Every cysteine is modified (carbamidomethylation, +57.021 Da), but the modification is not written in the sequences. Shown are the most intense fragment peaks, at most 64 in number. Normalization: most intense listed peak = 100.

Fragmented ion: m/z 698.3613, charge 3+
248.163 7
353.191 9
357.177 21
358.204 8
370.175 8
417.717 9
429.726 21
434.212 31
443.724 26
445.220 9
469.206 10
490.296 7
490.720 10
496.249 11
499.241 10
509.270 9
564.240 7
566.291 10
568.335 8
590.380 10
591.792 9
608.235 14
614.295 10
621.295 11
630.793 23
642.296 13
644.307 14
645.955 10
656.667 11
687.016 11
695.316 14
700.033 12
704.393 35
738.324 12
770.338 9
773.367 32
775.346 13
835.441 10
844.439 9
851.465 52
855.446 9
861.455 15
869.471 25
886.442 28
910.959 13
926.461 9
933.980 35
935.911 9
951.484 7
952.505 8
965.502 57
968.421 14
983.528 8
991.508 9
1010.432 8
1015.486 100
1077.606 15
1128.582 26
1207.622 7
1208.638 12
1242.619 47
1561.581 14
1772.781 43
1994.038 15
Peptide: VQEKCQLEINFNTLQTK
Confidence in the match: 99%
Mods: only the fixed ones
Elemental formula: C90H149N25O30S
Monoisotopic mass: 2092.0623 Da
Error: -0.1 ppm
Intensity explained: 44%
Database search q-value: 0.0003
Measured neutral mass: 2092.062 Da
Residues whose order the peaks leave open: Q2-E3, K4-Q6, N12-Q15, T16-K17
Peak identities:
248.163 7 y2
353.191 9 n/a
357.177 21 b3
358.204 8 y3-H2O
370.175 8 n/a
417.717 9 y7-NH3++
429.726 21 n/a
434.212 31 n/a
443.724 26 b7++
445.220 9 n/a
469.206 10 n/a
490.296 7 n/a
490.720 10 n/a
496.249 11 n/a
499.241 10 b8-H2O++
509.270 9 n/a
564.240 7 n/a
566.291 10 n/a
568.335 8 n/a
590.380 10 n/a
591.792 9 n/a
608.235 14 n/a
614.295 10 n/a
621.295 11 n/a
630.793 23 n/a
642.296 13 n/a
644.307 14 n/a
645.955 10 n/a
656.667 11 n/a
687.016 11 n/a
695.316 14 n/a
700.033 12 n/a
704.393 35 y6
738.324 12 n/a
770.338 9 n/a
773.367 32 b6
775.346 13 n/a
835.441 10 n/a
844.439 9 n/a
851.465 52 y7
855.446 9 n/a
861.455 15 n/a
869.471 25 n/a
886.442 28 b7
910.959 13 n/a
926.461 9 n/a
933.980 35 n/a
935.911 9 n/a
951.484 7 n/a
952.505 8 n/a
965.502 57 y8
968.421 14 n/a
983.528 8 n/a
991.508 9 n/a
1010.432 8 n/a
1015.486 100 b8
1077.606 15 n/a
1128.582 26 b9
1207.622 7 y10
1208.638 12 n/a
1242.619 47 b10
1561.581 14 n/a
1772.781 43 n/a
1994.038 15 y16

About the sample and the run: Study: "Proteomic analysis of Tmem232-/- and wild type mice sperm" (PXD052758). This one is from Mus musculus. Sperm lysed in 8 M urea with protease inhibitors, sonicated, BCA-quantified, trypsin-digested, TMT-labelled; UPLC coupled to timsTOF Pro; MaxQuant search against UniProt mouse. The sample: material: sperm from caudal epididymis; time: 8 weeks old; multiplexed genotypes: Tmem232 knockout and wild type. Enzymatic digestion was performed using trypsin. Run on timsTOF Pro. Peaks come from MaxQuant's processed lists, in which most multiply charged fragments are given as 1+.